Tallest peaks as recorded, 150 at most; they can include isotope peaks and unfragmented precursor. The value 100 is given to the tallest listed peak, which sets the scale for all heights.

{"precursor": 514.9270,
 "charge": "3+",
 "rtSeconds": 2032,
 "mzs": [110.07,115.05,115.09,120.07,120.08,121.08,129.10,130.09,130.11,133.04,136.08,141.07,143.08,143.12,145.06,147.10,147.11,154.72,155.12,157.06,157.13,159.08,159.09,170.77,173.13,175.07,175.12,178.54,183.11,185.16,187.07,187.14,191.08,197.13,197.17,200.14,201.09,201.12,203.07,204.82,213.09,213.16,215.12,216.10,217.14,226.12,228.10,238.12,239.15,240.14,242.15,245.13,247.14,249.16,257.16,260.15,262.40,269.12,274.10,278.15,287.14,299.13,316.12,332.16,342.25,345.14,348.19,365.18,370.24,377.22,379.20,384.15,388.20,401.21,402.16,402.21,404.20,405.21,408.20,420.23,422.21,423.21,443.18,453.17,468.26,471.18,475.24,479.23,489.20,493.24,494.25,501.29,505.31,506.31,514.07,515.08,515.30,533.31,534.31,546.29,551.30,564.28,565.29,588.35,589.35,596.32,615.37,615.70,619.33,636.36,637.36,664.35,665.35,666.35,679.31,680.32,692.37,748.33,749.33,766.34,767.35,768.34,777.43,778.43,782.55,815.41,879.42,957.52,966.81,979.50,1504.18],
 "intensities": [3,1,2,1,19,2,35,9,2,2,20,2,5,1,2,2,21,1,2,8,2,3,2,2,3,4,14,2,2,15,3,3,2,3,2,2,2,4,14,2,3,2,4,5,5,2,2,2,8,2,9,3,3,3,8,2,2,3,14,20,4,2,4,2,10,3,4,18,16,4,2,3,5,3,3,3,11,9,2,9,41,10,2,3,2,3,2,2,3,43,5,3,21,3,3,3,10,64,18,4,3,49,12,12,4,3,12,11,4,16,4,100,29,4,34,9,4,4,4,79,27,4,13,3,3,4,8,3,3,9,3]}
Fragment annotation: {"147.11": "y1", "278.15": "y2", "365.18": "y3", "422.21": "y4", "493.24": "y5", "564.28": "y6", "679.31": "y7", "766.34": "y8", "879.42": "y9", "257.16": "b3", "370.24": "b4", "533.31": "b5", "664.35": "b6", "777.43": "b7", "979.50": "b9", "129.10": "y1-H2O", "130.09": "y1-NH3", "404.20": "y4-H2O", "475.24": "y5-H2O", "238.12": "y5-H2O++", "748.33": "y8-H2O", "239.15": "b3-H2O", "240.14": "b3-NH3", "120.08": "b3-H2O++", "342.25": "a4", "505.31": "a5", "636.36": "a6", "115.09": "internal-AA-CO", "143.08": "internal-AA", "145.06": "internal-GS", "159.08": "internal-DA-CO", "173.13": "internal-IS-CO", "175.07": "internal-SD-CO", "183.11": "internal-IS-H2O", "187.07": "internal-DA", "201.12": "internal-IS", "203.07": "internal-SD", "216.10": "internal-AGS", "217.14": "internal-MI-CO", "242.15": "internal-GAL", "245.13": "internal-MI", "274.10": "internal-SDA", "287.14": "internal-AAGS", "345.14": "internal-SDAA", "348.19": "internal-ALY", "405.21": "internal-GALY", "479.23": "internal-ALYM", "136.08": "Y immonium", "130.11": "y1-H2O isotope", "423.21": "y4 isotope", "494.25": "y5 isotope", "506.31": "a5 isotope", "534.31": "b5 isotope", "565.29": "y6 isotope", "665.35": "b6 isotope", "666.35": "b6 2nd isotope", "680.32": "y7 isotope", "767.35": "y8 isotope"}
Ranked matches:
1. KGALYMISDAAGSMK (98%)
Modified residues: none; Elemental formula: C66H111N17O21S2; Precursor mass error: +0.6 ppm; Backbone bonds with an ion: 12 of 14; Measured neutral mass: 1541.759 Da

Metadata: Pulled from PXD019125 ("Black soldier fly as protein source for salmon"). The material is from Salmo salar. Experimental condition: material: skin mucus; time: 7 weeks of feeding. Digestion protease: trypsin. How were the spectra acquired? On Q Exactive, using HCD.